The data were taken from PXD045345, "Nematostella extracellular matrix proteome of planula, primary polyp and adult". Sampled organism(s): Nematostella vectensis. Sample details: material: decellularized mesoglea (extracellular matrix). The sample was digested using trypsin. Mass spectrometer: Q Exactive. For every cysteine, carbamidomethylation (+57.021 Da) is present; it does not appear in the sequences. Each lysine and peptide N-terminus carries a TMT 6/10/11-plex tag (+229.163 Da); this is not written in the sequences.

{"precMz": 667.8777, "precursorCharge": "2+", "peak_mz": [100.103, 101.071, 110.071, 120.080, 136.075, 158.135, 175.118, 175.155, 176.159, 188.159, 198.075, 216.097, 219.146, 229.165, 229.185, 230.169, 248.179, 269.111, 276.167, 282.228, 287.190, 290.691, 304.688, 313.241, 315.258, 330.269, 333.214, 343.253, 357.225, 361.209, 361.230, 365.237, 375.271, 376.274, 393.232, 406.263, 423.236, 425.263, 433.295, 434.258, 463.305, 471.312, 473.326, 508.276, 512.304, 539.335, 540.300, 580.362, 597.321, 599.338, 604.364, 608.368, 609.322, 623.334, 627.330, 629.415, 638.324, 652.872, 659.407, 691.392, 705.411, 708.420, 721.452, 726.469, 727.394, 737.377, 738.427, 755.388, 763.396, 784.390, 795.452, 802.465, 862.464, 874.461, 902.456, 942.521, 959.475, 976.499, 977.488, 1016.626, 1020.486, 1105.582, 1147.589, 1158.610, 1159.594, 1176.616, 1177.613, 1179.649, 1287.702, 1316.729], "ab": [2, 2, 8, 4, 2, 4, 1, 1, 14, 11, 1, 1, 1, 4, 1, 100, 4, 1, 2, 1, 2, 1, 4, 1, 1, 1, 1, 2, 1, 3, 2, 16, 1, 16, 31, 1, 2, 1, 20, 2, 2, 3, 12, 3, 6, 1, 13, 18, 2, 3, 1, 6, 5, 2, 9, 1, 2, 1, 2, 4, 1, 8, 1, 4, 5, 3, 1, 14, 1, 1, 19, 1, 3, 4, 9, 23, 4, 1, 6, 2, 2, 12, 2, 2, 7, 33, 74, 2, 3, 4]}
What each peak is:
y1	376.274
y2	433.295
y3	580.362
y4	708.420
y5	795.452
y6	942.521
b1	393.232
b2	540.300
b3	627.330
b4	755.388
b5	902.456
b6	959.475
y4-NH3	691.392
b3-H2O	609.322
b4-H2O	737.377
a1	365.237
a2	512.304
a3	599.338
a4	727.394
a5	874.461
Imm-Q	101.071
Imm-F	120.080
Imm-Y	136.075
cleaved tag	230.169
Peptide: YFSQFGK (near certain)
PTMs: only the fixed ones
Theoretical neutral mass: 1333.7436 Da
Share of listed intensity explained: 54%
Backbone bonds with an ion: 6 of 6
From protein: RRM domain-containing protein (NEMVEDRAFT_v1g108947, A7S8S5)
Residues: 108-114
Protein's organism: Nematostella vectensis
Neutral mass: 1333.741 Da